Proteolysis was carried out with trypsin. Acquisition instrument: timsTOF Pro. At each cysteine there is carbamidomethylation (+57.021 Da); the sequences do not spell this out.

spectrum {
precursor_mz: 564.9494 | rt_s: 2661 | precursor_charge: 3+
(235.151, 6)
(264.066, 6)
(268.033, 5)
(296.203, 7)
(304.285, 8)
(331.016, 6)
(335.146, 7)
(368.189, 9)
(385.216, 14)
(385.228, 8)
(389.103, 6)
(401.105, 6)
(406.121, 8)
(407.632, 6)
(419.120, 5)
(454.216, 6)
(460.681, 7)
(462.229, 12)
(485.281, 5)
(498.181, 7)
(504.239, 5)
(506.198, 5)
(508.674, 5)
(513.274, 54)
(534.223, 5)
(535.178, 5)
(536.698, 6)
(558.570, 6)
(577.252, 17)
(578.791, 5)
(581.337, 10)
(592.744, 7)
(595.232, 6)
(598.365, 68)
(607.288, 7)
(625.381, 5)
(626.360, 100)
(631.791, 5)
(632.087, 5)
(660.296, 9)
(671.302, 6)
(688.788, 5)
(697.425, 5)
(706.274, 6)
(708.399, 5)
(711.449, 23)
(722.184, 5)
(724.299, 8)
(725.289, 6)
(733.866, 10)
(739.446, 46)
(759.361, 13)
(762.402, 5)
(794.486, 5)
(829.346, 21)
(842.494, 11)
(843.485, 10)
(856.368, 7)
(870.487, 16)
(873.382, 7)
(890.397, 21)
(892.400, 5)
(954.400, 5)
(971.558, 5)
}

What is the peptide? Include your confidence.
RIDQLIMVM[+15.9949]DSNNK (confident)

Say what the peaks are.
626.360 -> b5; 598.365 -> a5; 513.274 -> b4; 739.446 -> b6; 711.449 -> a6; 890.397 -> y8-CH4SO; 577.252 -> y5; 870.487 -> b7; 385.216 -> b3; 759.361 -> y7-CH4SO; 462.229 -> y4; 842.494 -> a7; 368.189 -> b3-NH3; 660.296 -> y6-CH4SO; 724.299 -> y6; 706.274 -> y6-H2O; 954.400 -> y8; 485.281 -> b8(2+)